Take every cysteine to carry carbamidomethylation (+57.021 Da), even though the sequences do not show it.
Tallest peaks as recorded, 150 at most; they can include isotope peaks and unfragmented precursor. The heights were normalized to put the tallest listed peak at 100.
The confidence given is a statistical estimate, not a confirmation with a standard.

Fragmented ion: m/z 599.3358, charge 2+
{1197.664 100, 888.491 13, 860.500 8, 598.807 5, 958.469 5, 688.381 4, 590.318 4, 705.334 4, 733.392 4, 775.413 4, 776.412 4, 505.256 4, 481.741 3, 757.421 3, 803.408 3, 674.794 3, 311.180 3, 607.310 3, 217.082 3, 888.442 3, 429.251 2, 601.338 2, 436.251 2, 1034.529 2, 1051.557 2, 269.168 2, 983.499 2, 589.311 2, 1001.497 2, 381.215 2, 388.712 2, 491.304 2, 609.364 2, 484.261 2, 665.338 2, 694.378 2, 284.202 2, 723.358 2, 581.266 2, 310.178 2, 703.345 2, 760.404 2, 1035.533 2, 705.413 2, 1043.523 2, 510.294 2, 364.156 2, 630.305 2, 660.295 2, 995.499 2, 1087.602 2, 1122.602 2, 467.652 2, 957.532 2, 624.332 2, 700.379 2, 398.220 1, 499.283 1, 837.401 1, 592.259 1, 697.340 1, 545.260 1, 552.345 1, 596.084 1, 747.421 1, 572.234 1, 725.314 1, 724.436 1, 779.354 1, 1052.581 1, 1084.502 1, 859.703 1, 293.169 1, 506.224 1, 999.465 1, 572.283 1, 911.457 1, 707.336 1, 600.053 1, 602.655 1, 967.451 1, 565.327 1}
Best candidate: RIGFDVSLYK
Estimated probability: 90%
Lower-ranked matches: none found
Chemical formula: C56H88N14O15
Error: +1.4 ppm
Cleavages seen: 5 of 9
Protein match: SusC-like TonB-dependent receptor (Fjoh_0403, A5FMY7)
Protein's organism: Flavobacterium johnsoniae
Order not shown by the fragments: R1-D5
Labelled peaks:
- precursor+, 1197.664
- b(8)+, 888.491
- a(8)+, 860.500
- b(6)+, 688.381
- b(7)+, 775.413
- b(7)+ M+1, 776.412
- b(9)-NH3+, 1034.529
- b(9)+, 1051.557
- b(5)+, 589.311
- y(5)+, 609.364
- y(2)+, 310.178
- b(9)-NH3+ M+1, 1035.533
- y(4)+, 510.294
- a(7)+, 747.421
- b(5)-NH3+, 572.283
- y(8)-NH3+, 911.457

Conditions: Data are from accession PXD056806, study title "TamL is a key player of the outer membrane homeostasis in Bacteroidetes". Origin (species): Flavobacterium johnsoniae. The sample: medium: CYE medium. Cleavage enzyme: trypsin. The peptides were measured on timsTOF Pro.